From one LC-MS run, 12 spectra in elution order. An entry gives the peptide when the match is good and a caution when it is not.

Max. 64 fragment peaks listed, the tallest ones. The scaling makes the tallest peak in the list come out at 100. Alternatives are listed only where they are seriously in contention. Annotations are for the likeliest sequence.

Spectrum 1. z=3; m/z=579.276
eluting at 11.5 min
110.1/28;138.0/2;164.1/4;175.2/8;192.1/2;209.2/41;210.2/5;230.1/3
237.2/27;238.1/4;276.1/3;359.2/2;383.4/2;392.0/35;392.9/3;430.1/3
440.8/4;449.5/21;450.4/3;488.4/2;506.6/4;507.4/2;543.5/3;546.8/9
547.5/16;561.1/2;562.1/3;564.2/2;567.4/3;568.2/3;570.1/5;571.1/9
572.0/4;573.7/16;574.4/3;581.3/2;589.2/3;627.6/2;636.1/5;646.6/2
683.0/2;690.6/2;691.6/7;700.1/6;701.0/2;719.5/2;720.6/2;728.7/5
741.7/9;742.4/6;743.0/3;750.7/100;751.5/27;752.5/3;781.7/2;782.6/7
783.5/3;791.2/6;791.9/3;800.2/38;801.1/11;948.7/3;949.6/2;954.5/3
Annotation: 175.2 [y(1)], 567.4 [y(4)], 782.6 [y(7)], 392.0 [y(7)++], 449.5 [y(8)++], 571.1 [y(10)++], 636.1 [y(11)++], 700.1 [y(12)++], 750.7 [y(13)++], 800.2 [y(14)++], 237.2 [b(2)], 954.5 [b(8)], 209.2 [a(2)], 741.7 [y(13)-H2O++ or y(13)-NH3++], 573.7 [parent-H2O+++], 110.1 [imm H], 783.5 [y(7) isotope]
Top candidate: HVTQEEDDGTGHVRR (99%)
Calculated mass: 1734.8034 Da; Explained intensity: 65%; Cleavages seen: 9 of 14; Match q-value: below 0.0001

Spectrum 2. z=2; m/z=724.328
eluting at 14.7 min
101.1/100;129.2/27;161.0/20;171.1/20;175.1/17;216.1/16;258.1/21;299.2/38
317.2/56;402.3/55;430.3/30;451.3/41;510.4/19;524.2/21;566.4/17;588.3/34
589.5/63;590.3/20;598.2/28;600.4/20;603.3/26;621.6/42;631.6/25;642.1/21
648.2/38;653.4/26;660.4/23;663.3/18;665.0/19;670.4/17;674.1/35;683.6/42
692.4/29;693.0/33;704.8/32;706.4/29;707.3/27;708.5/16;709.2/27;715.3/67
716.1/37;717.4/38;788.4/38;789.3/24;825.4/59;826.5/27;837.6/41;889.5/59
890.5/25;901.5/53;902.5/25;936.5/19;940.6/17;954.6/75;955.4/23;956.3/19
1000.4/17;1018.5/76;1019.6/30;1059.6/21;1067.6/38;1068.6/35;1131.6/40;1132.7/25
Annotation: 175.1 [y(1)], 451.3 [y(3)], 588.3 [y(4)], 717.4 [y(5)], 788.4 [y(6)], 889.5 [y(7)], 1018.5 [y(8)], 1131.6 [y(9)], 566.4 [y(9)++], 674.1 [y(11)++], 317.2 [b(3)], 430.3 [b(4)], 660.4 [b(6)], 1000.4 [y(8)-H2O], 171.1 [b(2)-H2O], 299.2 [b(3)-H2O], 161.0 [a(2)], 402.3 [a(4)], 715.3 [parent-H2O++], 789.3 [y(6) isotope], 890.5 [y(7) isotope], 1019.6 [y(8) isotope], 1132.7 [y(9) isotope]
Top candidate: TSQLETAEHEM[+15.9949]R (99%)
Calculated mass: 1446.6409 Da; Explained intensity: 39%; Cleavages seen: 9 of 11; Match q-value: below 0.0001

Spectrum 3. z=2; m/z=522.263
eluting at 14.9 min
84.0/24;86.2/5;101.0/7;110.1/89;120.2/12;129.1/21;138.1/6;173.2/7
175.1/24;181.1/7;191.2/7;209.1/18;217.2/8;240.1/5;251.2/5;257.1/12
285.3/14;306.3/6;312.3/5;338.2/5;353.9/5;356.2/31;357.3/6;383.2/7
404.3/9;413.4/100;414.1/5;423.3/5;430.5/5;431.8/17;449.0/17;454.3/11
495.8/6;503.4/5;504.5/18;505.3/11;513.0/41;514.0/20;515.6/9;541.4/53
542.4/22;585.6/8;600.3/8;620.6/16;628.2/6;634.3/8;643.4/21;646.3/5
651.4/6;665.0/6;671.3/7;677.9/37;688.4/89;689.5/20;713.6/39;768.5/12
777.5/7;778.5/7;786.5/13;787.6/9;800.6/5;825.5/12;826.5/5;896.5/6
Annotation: 175.1 [y(1)], 312.3 [y(2)], 383.2 [y(3)], 454.3 [y(4)], 541.4 [y(5)], 688.4 [y(6)], 825.5 [y(7)], 413.4 [y(7)++], 896.5 [y(8)], 449.0 [y(8)++], 356.2 [b(3)], 503.4 [b(4)], 671.3 [y(6)-NH3], 404.3 [y(7)-H2O++], 338.2 [b(3)-H2O], 643.4 [b(6)-H2O], 191.2 [a(2)], 513.0 [parent-H2O++], 110.1 [imm H], 357.3 [b(3) isotope], 542.4 [y(5) isotope], 689.5 [y(6) isotope], 826.5 [y(7) isotope]
Top candidate: FAHFSAAHR (99%)
Calculated mass: 1042.5097 Da; Explained intensity: 57%; Cleavages seen: 8 of 8; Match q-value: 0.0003

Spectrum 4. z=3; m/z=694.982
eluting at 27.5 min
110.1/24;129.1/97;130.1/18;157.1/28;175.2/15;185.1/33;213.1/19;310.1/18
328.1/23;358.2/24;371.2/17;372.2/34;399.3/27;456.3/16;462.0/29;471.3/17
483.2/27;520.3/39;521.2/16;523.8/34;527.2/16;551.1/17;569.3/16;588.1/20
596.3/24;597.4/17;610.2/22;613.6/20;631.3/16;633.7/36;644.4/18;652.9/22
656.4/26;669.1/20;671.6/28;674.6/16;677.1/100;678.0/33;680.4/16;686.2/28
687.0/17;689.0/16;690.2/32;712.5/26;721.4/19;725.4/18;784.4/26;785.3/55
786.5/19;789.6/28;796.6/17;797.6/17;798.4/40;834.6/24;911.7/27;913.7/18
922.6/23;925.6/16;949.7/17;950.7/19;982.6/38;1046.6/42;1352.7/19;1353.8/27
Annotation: 175.2 [y(1)], 483.2 [y(4)], 596.3 [y(5)], 725.4 [y(6)], 796.6 [y(7)], 925.6 [y(8)], 527.2 [y(9)++], 1352.7 [y(12)], 677.1 [y(12)++], 712.5 [y(13)++], 784.4 [y(15)++], 644.4 [b(13)++], 328.1 [b(3)-H2O], 689.0 [parent-H2O+++], 110.1 [imm H]
Top candidate: EESAVGSAPDSQEAELGNHR (99%)
Calculated mass: 2081.9250 Da; Explained intensity: 23%; Cleavages seen: 10 of 19; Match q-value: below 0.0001

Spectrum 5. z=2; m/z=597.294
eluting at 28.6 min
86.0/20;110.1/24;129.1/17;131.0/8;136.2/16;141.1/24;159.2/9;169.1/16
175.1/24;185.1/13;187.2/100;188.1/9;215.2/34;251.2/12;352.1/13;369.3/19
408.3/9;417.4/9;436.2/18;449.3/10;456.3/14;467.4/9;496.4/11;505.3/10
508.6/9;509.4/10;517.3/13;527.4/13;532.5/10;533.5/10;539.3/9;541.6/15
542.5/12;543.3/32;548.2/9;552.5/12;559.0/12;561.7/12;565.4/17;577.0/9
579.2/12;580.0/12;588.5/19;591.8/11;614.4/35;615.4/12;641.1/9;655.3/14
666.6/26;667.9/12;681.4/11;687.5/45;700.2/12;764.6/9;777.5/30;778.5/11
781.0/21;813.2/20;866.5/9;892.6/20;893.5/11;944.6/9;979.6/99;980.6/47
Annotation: 175.1 [y(1)], 369.3 [y(3)], 456.3 [y(4)], 543.3 [y(5)], 614.4 [y(6)], 777.5 [y(7)], 892.6 [y(8)], 979.6 [y(9)], 215.2 [b(2)], 417.4 [b(4)], 187.2 [a(2)], 588.5 [parent-H2O++], 86.0 [imm L/I], 136.2 [imm Y], 615.4 [y(6) isotope], 778.5 [y(7) isotope], 893.5 [y(8) isotope], 980.6 [y(9) isotope]
Top candidate: TLSDYASSPPR (99%)
Calculated mass: 1192.5724 Da; Explained intensity: 47%; Cleavages seen: 8 of 10; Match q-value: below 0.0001

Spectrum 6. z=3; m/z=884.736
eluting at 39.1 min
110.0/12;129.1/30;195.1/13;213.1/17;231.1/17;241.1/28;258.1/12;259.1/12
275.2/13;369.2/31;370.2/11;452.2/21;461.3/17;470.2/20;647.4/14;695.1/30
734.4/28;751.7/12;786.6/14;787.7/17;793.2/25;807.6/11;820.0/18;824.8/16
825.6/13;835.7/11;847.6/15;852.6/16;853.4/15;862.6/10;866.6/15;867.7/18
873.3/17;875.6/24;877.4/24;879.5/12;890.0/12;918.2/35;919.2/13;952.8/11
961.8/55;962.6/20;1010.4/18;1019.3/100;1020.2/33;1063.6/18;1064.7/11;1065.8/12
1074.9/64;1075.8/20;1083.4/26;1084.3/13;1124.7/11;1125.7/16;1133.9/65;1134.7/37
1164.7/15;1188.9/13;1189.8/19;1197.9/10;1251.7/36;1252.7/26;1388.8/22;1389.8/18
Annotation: 275.2 [y(2)], 461.3 [y(4)], 647.4 [y(6)], 734.4 [y(7)], 847.6 [y(8)], 1063.6 [y(10)], 1164.7 [y(11)], 1251.7 [y(12)], 1388.8 [y(13)], 695.1 [y(13)++], 751.7 [y(14)++], 918.2 [y(17)++], 961.8 [y(18)++], 1019.3 [y(19)++], 1083.4 [y(20)++], 1133.9 [y(21)++], 1197.9 [y(22)++], 259.1 [b(2)], 875.6 [b(8)], 1189.8 [b(22)++], 241.1 [b(2)-H2O], 369.2 [b(3)-H2O], 470.2 [b(4)-H2O], 786.6 [b(14)-H2O++], 231.1 [a(2) or y(4)++], 110.0 [imm H], 1064.7 [y(10) isotope], 1252.7 [y(12) isotope], 1389.8 [y(13) isotope]
Top candidate: EEQTQDSGEFLHSTSELSGEGEKK (99%)
Calculated mass: 2651.1835 Da; Explained intensity: 54%; Cleavages seen: 17 of 23; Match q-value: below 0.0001

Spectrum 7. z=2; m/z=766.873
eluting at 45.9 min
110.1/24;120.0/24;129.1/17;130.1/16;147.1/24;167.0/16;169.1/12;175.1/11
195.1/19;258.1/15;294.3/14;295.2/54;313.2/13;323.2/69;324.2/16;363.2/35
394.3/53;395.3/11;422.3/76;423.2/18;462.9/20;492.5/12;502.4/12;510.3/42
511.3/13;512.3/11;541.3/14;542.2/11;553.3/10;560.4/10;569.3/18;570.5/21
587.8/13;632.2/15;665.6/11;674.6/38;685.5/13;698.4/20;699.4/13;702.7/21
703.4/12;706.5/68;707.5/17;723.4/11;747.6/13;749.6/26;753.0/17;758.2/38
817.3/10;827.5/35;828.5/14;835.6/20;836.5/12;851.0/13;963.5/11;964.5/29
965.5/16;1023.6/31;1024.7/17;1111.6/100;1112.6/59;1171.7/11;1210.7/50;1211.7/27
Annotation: 147.1 [y(1)], 363.2 [y(3)], 510.3 [y(4)], 706.5 [y(6)], 835.6 [y(7)], 964.5 [y(8)], 1111.6 [y(9)], 1210.7 [y(10)], 674.6 [y(11)++], 129.1 [b(2)], 323.2 [b(4)], 422.3 [b(5)], 569.3 [b(6)], 698.4 [b(7)], 827.5 [b(8)], 1023.6 [b(10)], 295.2 [a(4)], 394.3 [a(5)], 541.3 [a(6)], 758.2 [parent-H2O++], 110.1 [imm H], 120.0 [imm F], 423.2 [b(5) isotope], 511.3 [y(4) isotope], 707.5 [y(6) isotope], 828.5 [b(8) isotope], 836.5 [y(7) isotope], 965.5 [y(8) isotope], 1024.7 [b(10) isotope], 1112.6 [y(9) isotope], 1211.7 [y(10) isotope]
Top candidate: GAGHVFEEPVFSEK (99%)
Calculated mass: 1531.7307 Da; Explained intensity: 70%; Cleavages seen: 10 of 13; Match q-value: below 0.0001

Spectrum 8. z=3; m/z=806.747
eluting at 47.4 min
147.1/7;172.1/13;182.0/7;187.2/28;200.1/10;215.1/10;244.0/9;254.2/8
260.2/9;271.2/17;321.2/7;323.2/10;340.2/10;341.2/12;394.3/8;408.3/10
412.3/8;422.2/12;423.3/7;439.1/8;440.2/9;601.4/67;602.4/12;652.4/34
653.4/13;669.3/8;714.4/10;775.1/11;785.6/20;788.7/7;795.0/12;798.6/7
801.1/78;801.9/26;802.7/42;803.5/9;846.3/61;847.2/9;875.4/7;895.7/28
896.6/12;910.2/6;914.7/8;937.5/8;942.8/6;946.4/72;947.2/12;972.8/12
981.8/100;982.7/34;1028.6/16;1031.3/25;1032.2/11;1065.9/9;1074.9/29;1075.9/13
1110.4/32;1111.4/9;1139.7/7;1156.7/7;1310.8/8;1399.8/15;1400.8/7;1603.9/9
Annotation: 147.1 [y(1)], 321.2 [y(3)], 408.3 [y(4)], 652.4 [y(6)], 937.5 [y(9)], 1603.9 [y(16)], 802.7 [y(16)++], 846.3 [y(17)++], 895.7 [y(18)++], 946.4 [y(19)++], 981.8 [y(20)++], 1031.3 [y(21)++], 1074.9 [y(22)++], 1110.4 [y(23)++], 200.1 [b(2)], 271.2 [b(3)], 182.0 [b(2)-H2O], 254.2 [b(3)-NH3], 340.2 [b(4)-H2O], 341.2 [b(4)-NH3], 439.1 [b(5)-H2O], 440.2 [b(5)-NH3], 798.6 [b(9)-NH3], 172.1 [a(2)], 601.4 [a(7)], 972.8 [y(20)-H2O++ or y(20)-NH3++], 1065.9 [y(22)-H2O++ or y(22)-NH3++], 801.1 [parent-H2O+++], 653.4 [y(6) isotope]
Top candidate: QAASVATVSPAASRPSEGVPFSSSK (99%)
Calculated mass: 2417.2187 Da; Explained intensity: 65%; Cleavages seen: 13 of 24; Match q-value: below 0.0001

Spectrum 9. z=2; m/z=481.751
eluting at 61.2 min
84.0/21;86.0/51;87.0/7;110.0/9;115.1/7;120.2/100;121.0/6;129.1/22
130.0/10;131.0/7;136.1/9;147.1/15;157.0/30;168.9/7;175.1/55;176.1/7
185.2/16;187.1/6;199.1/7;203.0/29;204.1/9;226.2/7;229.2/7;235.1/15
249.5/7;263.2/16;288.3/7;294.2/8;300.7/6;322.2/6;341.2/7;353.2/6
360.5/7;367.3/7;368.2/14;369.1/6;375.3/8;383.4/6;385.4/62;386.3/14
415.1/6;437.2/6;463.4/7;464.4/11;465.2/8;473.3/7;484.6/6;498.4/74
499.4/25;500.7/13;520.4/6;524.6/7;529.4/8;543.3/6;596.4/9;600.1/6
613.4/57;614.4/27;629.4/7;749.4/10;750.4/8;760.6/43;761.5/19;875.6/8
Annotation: 288.3 [y(2)], 385.4 [y(3)], 498.4 [y(4)], 613.4 [y(5)], 760.6 [y(6)], 875.6 [y(7)], 203.0 [b(2)], 157.0 [y(1)-H2O], 367.3 [y(3)-H2O], 368.2 [y(3)-NH3], 596.4 [y(5)-NH3], 185.2 [b(2)-H2O], 322.2 [a(3)], 437.2 [a(4)], 175.1 [y(1) or a(2)], 86.0 [imm L/I], 120.2 [imm F], 386.3 [y(3) isotope], 499.4 [y(4) isotope], 614.4 [y(5) isotope], 761.5 [y(6) isotope]
Top candidate: SDFDLPLR (99%)
Calculated mass: 961.4869 Da; Explained intensity: 64%; Cleavages seen: 6 of 7; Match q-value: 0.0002

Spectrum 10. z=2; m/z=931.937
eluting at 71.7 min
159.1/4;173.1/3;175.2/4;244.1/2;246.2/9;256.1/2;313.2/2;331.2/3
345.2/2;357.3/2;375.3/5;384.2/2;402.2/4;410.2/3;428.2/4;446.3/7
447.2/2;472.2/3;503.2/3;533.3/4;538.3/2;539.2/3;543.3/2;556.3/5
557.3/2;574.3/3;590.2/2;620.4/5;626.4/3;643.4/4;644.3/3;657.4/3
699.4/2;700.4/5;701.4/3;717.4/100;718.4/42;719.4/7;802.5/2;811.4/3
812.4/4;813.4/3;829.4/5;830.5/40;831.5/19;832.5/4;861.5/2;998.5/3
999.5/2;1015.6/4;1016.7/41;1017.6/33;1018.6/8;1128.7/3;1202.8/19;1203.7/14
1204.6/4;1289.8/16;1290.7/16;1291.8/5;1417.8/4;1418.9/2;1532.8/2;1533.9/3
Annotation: 175.2 [y(1)], 246.2 [y(2)], 375.3 [y(3)], 533.3 [y(5)], 620.4 [y(6)], 717.4 [y(7)], 830.5 [y(8)], 1016.7 [y(9)], 1202.8 [y(10)], 1289.8 [y(11)], 1532.8 [y(13)], 173.1 [b(2)], 331.2 [b(4)], 574.3 [b(6)], 357.3 [y(3)-H2O], 699.4 [y(7)-H2O], 998.5 [y(9)-H2O], 313.2 [b(4)-H2O], 556.3 [b(6)-H2O], 557.3 [b(6)-NH3], 643.4 [b(7)-H2O], 829.4 [b(8)-H2O], 1015.6 [b(9)-H2O], 1128.7 [b(10)-H2O], 159.1 [imm W], 718.4 [y(7) isotope], 831.5 [y(8) isotope], 1017.6 [y(9) isotope], 1203.7 [y(10) isotope], 1290.7 [y(11) isotope]
Top candidate: ATGTDQSWWLPSSAEAR (99%)
Calculated mass: 1861.8595 Da; Explained intensity: 78%; Cleavages seen: 12 of 16; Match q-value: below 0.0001

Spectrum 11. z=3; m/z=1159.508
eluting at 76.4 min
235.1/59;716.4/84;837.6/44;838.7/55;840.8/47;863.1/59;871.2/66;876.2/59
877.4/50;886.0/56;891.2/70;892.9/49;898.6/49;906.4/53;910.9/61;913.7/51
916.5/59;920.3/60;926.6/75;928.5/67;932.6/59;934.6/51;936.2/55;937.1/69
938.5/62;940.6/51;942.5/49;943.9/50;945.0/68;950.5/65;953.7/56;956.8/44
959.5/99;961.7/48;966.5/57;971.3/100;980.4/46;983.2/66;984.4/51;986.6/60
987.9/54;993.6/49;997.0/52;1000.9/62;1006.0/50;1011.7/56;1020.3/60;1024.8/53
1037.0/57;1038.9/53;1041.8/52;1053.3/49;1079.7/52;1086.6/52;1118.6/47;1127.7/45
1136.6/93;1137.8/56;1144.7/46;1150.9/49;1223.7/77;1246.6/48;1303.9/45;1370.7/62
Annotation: 950.5 [y(9)], 1079.7 [y(10)], 1136.6 [y(11)], 1223.7 [y(12)], 1370.7 [y(13)], 716.4 [b(8)], 980.4 [b(21)++], 1127.7 [b(23)++]
Top candidate: SGNDEAAAPASSLSTGGEEEVFFSGEESEATSQAK (60%); or other (40%)

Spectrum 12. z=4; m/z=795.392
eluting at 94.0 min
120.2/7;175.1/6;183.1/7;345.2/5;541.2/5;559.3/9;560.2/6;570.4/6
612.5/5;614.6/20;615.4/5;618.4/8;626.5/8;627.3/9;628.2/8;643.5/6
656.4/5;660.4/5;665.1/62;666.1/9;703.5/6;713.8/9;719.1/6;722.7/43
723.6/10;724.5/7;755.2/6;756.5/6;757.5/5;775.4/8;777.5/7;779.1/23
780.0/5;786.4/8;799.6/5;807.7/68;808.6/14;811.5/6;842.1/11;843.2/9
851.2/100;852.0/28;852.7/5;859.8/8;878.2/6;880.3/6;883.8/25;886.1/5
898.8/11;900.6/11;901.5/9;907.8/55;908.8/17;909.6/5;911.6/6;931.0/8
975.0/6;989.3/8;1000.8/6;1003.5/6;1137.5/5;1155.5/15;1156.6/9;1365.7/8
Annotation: 175.1 [y(1)], 345.2 [y(3)], 612.5 [y(6)], 614.6 [y(12)++], 665.1 [y(13)++], 722.7 [y(14)++], 779.1 [y(15)++], 807.7 [y(16)++], 851.2 [y(17)++], 907.8 [y(18)++], 713.8 [y(21)+++], 811.5 [b(7)], 1155.5 [b(11)], 1365.7 [b(13)], 842.1 [y(17)-H2O++], 898.8 [y(18)-H2O++], 559.3 [b(5)-H2O], 1137.5 [b(11)-H2O], 120.2 [imm F], 1156.6 [b(11) isotope]
Top candidate: EFGNESFGGDDPILSGLDTPSFGARPVAGLR (99%)
Calculated mass: 3177.5367 Da; Explained intensity: 57%; Cleavages seen: 13 of 30; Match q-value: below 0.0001

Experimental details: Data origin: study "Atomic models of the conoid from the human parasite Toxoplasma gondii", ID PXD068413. The sample under study is from Toxoplasma gondii. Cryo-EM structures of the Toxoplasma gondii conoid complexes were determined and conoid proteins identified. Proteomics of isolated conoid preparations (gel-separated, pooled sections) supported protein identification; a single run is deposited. Proteolytic enzyme: trypsin. Acquisition was done on Orbitrap Eclipse. The fragment scans are low resolution (about ±0.5 m/z).